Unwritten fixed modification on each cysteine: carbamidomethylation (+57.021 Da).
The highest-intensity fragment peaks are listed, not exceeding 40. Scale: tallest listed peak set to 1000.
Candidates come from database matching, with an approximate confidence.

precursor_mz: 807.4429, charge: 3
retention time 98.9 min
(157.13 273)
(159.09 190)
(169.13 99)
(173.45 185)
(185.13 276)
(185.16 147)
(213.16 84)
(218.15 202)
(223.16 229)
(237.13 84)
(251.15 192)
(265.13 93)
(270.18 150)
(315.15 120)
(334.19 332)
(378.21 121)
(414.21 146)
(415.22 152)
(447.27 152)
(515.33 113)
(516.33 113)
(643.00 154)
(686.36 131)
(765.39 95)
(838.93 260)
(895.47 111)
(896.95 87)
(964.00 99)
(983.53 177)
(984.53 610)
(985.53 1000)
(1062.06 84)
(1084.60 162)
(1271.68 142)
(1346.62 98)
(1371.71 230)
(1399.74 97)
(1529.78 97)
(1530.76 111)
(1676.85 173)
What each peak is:
ion	m/z
a2	157.13
b2	185.13
y2	218.15
int PVH	334.19
int IPVH	447.27
y12(2+)	686.36
y14(2+)	765.39
y15(2+)	838.93
y16(2+)	895.47
y17(2+)	964.00
y19(2+)	1062.06
y12	1371.71
y14	1529.78
y15	1676.85
Putative peptide: AIIPVHIFGTPANMDRINEIAK
Certainty: 90%
Monoisotopic mass: 2419.3046 Da | Share of listed intensity explained: 34% | Protein: DegT/DnrJ/EryC1/StrS aminotransferase family protein (degT, D5RFH1) | Position in protein: 134-155 | Taxon: Fusobacterium nucleatum | Neutral mass: 2419.307 Da

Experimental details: This one is from Fusobacterium nucleatum subsp. nucleatum ATCC 23726. Protease: trypsin. Recorded with HCD fragmentation (instrument: Orbitrap Fusion).